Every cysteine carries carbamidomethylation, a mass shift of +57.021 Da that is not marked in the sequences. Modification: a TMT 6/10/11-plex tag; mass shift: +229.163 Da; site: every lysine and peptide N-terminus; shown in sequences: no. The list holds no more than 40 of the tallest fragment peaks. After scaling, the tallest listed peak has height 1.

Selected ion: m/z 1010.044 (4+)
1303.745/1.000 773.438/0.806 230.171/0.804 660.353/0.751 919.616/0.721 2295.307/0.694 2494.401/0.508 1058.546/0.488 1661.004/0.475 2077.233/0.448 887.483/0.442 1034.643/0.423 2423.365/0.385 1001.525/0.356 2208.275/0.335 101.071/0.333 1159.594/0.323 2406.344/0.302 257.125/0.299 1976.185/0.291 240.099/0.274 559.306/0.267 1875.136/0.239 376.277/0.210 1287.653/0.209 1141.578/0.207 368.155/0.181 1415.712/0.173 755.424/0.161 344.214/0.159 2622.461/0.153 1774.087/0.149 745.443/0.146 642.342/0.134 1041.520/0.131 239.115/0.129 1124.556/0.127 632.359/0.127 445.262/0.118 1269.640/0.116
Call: NTNTINNGTQQQAQSMTTTIKPGDDWKK
Match confidence: confident
Lower-ranked matches: none
Modified residues: only the fixed ones; Elemental formula: C161[13C]16H290N44[15N]4O56S; Theoretical neutral mass: 4036.1459 Da; Intensity explained: 95%; Bonds covered: 24 of 27; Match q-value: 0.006; Taxon: Homo sapiens; Observed mass: 4036.147 Da; Residues the ladder does not order: P22-D24, W26-K27
Annotation: 1303.745 y7, 773.438 b5, 230.171 tag ion, 660.353 b4, 919.616 y3, 2295.307 y14, 2494.401 y16, 1058.546 b8, 1661.004 y8, 2077.233 y12, 887.483 b6, 1034.643 y4, 2423.365 y15, 1001.525 b7, 2208.275 y13, 101.071 Q immonium, 1159.594 b9, 2406.344 y15-NH3, 257.125 internal QQ, 1976.185 y11, 559.306 b3, 1875.136 y10, 376.277 y1, 1287.653 b10, 1141.578 b9-H2O, 1415.712 b11, 755.424 b5-H2O, 344.214 b1, 2622.461 y17, 1774.087 y9, 745.443 a5, 642.342 b4-H2O, 1041.520 b8-NH3, 632.359 a4, 445.262 b2, 1269.640 b10-H2O

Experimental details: The biological source of the sample is Homo sapiens. Sample conditions: strain: iPSC line with NKX2-1 GFP and SFTPC tdTomato reporters; material: iPSC-derived alveolar epithelial type 2 cells; genotype: doxycycline-inducible KRAS G12D in AAVS1; extract: whole proteome; tmt mix: doxycycline vs vehicle. Proteolytic enzyme: trypsin. The measurements were made on Q Exactive HF-X. These are deconvoluted peaks, so an ion of higher charge, the precursor included, can appear at its 1+ m/z.